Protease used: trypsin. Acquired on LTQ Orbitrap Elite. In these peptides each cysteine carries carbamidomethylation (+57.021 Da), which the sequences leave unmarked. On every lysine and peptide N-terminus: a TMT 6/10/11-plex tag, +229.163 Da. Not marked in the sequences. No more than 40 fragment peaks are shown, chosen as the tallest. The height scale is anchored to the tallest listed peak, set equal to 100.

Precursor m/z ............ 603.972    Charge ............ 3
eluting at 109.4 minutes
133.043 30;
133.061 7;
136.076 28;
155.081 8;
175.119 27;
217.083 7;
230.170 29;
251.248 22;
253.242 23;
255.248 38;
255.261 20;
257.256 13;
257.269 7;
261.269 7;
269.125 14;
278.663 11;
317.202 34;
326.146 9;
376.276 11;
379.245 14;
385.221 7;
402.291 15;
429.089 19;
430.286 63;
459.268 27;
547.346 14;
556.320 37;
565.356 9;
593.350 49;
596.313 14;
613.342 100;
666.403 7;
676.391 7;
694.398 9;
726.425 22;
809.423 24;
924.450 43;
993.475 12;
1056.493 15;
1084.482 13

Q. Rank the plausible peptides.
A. SIYTDDCLGPGNLR (confidence 99%)

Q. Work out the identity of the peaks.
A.
immonium C(cam): 133.04
immonium Y: 136.08
internal GP: 155.08
y1: 175.12
internal TD: 217.08
whole tag: 230.17
internal PGN: 269.13
y5^2: 278.66
b1: 317.20
internal GPGN: 326.15
y3-NH3: 385.22
a2: 402.29
b2: 430.29
y4: 459.27
y5: 556.32
a3: 565.36
b3: 593.35
y6-NH3: 596.31
y6: 613.34
a4: 666.40
b4-H2O: 676.39
b4: 694.40
y7: 726.43
b5: 809.42
b6: 924.45
a7: 1056.49
b7: 1084.48

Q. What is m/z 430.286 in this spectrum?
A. The ion observed at m/z 430.286 is b2. It represents the first 2 residues (SI), charge 1+.

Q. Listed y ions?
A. y1, y4, y5, y6 and y7.

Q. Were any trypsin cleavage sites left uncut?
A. No site was missed.